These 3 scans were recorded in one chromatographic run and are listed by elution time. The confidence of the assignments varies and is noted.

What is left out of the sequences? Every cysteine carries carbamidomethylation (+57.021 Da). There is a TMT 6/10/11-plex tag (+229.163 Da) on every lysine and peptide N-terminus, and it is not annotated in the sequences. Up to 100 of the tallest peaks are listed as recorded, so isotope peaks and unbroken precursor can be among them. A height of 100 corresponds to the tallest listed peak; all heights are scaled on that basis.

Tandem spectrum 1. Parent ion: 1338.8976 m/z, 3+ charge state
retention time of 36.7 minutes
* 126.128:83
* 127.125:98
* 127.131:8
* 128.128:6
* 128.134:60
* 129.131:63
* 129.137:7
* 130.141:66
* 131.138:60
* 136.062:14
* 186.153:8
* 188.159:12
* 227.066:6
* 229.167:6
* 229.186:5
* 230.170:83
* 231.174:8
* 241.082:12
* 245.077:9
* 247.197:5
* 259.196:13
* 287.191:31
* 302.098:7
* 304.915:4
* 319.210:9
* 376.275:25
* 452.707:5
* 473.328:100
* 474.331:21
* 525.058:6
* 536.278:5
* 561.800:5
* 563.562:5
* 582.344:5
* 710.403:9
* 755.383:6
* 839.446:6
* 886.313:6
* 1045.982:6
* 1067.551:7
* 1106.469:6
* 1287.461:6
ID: GPPTQELDRDS[+79.9663]EEEEEEDDEDGEDEEEVPK via the M+1 peak 60% / other 40%
Annotation: 126.128 tag reporter, 127.125 tag reporter, 127.131 tag reporter, 128.128 tag reporter, 128.134 tag reporter, 129.131 tag reporter, 129.137 tag reporter, 130.141 tag reporter, 131.138 tag reporter, 227.066 internal-ED-H2O, 230.170 tag ion, 231.174 tag ion isotope, 245.077 internal-ED, 259.196 a1, 287.191 b1, 302.098 internal-EDG, 376.275 y1, 473.328 y2, 474.331 y2 isotope, 582.344 b4, 710.403 b5, 839.446 b6, 1067.551 b8

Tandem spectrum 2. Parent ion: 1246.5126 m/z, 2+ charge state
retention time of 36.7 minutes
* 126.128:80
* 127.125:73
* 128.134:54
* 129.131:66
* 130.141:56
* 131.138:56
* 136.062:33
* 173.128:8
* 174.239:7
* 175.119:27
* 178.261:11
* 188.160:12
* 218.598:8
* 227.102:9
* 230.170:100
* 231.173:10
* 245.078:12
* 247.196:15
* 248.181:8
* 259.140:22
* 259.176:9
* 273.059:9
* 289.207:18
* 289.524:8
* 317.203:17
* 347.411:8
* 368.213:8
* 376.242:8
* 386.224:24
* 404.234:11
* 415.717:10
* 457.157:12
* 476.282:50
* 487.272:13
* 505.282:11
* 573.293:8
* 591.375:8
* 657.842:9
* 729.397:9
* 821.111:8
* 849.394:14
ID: SST[+79.9663]LEPEDDDEDEEDTVTR via the M+1 peak 65% / SS[+79.9663]TLEPEDDDEDEEDTVTR via the M+1 peak 25%
The doubt is over which residue is modified.
Annotation, assuming the first: 126.128 tag reporter, 127.125 tag reporter, 128.134 tag reporter, 129.131 tag reporter, 130.141 tag reporter, 131.138 tag reporter, 175.119 y1, 227.102 internal-EP, 230.170 tag ion, 231.173 tag ion isotope, 245.078 internal-ED, 259.140 y2-NH3, 289.207 a1, 317.203 b1, 376.242 a2, 386.224 b2-H2O, 404.234 b2, 457.157 internal-PEDD, 476.282 y4, 487.272 b3-H3PO4, 573.293 y5-H2O, 729.397 b5-H3PO4, 849.394 y7

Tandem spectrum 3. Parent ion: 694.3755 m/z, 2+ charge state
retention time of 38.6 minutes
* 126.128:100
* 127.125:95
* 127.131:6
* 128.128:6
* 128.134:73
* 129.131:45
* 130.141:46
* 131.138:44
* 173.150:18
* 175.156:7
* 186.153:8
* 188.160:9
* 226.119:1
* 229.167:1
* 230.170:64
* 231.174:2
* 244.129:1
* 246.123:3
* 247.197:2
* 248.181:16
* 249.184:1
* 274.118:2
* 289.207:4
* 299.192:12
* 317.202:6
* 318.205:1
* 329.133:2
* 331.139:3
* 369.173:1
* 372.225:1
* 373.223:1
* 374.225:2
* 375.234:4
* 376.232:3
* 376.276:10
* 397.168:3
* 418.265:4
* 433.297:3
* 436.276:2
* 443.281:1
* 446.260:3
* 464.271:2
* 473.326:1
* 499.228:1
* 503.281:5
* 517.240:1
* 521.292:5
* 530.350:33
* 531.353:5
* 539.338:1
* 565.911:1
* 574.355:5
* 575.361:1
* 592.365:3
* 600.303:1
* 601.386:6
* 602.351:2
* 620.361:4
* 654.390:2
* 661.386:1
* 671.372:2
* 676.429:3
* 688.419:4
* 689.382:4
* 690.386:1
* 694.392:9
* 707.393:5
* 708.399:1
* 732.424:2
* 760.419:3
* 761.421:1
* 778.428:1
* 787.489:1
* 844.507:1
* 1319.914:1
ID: S[+79.9663]FGVSAPGK 98%
Elemental formula: C54[13C]8H101N12[15N]2O19P
Matched intensity: 78%
Bond coverage: 8 of 8
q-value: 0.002
Peptide ends: one end was not made by the enzyme
Annotation: 126.128 tag reporter, 127.125 tag reporter, 127.131 tag reporter, 128.128 tag reporter, 128.134 tag reporter, 129.131 tag reporter, 130.141 tag reporter, 131.138 tag reporter, 226.119 internal-APG, 230.170 tag ion, 231.174 tag ion isotope, 244.129 internal-GVS, 369.173 a1, 376.276 y1, 397.168 b1, 433.297 y2, 446.260 b2-H3PO4, 503.281 b3-H3PO4, 530.350 y3, 531.353 y3 isotope, 601.386 y4, 602.351 b4-H3PO4, 688.419 y5, 689.382 b5-H3PO4, 690.386 b5-H3PO4 isotope, 760.419 b6-H3PO4, 761.421 b6-H3PO4 isotope, 787.489 y6, 844.507 y7

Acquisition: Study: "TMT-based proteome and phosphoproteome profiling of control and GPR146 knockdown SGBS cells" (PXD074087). The sample is from Homo sapiens. Conditions of this sample: strain: SGBS; material: preadipocyte cells; extract: TiO2-enriched phosphopeptides; multiplexed conditions: control and GPR146 knockdown, 3 replicates each. Proteolytic enzyme: trypsin. The instrument in this experiment was Orbitrap Fusion Lumos; ions were fragmented by HCD.